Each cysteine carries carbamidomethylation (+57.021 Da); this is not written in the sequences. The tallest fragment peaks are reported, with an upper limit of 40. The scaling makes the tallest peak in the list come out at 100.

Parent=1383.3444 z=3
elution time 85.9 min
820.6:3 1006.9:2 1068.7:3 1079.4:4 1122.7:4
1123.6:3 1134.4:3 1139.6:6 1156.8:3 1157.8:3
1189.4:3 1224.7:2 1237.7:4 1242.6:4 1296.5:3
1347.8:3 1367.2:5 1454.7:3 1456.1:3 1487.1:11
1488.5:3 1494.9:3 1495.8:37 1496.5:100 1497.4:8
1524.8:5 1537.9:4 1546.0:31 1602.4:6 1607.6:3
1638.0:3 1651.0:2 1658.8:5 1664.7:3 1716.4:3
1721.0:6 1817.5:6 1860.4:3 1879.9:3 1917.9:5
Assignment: ANQN[Deamidated]SSNDLLVPGAAQAIDQ[Deamidated]MKLEIASEFGVNLGADTTSR
Conf.: less likely
Alternative assignments: ANQNSSN[Deamidated]DLLVPGAAQAIDQ[Deamidated]MKLEIASEFGVNLGADTTSR (less likely); ANQN[Deamidated]SSNDLLVPGAAQ[Deamidated]AIDQMKLEIASEFGVNLGADTTSR (less likely); ANQNSSN[Deamidated]DLLVPGAAQ[Deamidated]AIDQMKLEIASEFGVNLGADTTSR (less likely)
Precursor neutral mass: 4147.011 Da
Peak labels, taking the likeliest candidate: y8 (820.6), b11-H2O (1139.6), b11 (1157.8), y29-H2O++ (1487.1), y29++ (1496.5), y15 (1524.8), y30++ (1546.0), y31++ (1602.4), y16 (1638.0), y33++ (1716.4), y36++ (1860.4), y18 (1879.9)

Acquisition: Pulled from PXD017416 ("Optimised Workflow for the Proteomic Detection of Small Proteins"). The sample originates from Bacillus subtilis subsp. subtilis str. 168. The protease here was trypsin. The method of fragmentation was CID. Fragment tolerance: 0.5 m/z.